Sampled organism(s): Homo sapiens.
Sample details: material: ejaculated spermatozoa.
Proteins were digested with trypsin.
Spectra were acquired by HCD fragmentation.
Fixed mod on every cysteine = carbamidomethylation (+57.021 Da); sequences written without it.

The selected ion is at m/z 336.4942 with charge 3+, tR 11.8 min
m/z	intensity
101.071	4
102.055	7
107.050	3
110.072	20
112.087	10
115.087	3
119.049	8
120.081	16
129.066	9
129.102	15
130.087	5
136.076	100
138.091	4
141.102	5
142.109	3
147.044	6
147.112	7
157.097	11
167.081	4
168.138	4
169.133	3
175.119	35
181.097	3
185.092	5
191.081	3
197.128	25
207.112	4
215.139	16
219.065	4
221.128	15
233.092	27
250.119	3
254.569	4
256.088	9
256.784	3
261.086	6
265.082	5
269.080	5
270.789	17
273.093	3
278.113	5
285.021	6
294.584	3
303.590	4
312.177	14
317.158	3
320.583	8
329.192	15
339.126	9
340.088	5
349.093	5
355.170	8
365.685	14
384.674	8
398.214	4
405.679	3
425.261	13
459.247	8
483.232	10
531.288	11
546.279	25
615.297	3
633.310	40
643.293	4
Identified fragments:
y_1: 175.119
y_2: 312.177
y_3: 459.247
y_4: 546.279
y_5: 633.310
y_5²⁺: 317.158
y_6²⁺: 365.685
b_2: 278.113
y_5-H2O: 615.297
b_2-NH3: 261.086
a_2: 250.119
int(PS-CO): 157.097
int(PS-H2O): 167.081
int(PS): 185.092
H immonium: 110.072
R-NH3 immonium: 112.087
F immonium: 120.081
Y immonium: 136.076
Peptide call: YNPSSFHR (very high)
PTMs: none
Chemical formula: C45H62N14O13
Monoisotopic mass: 1006.4621 Da
Precursor mass error: -1.3 ppm
Explained intensity: 48%
Bond coverage: 6 of 7
From protein: EF-hand domain-containing family member B (EFHB, Q8N7U6)
Neutral mass: 1006.461 Da
Residues whose order the peaks leave open: Y1-N2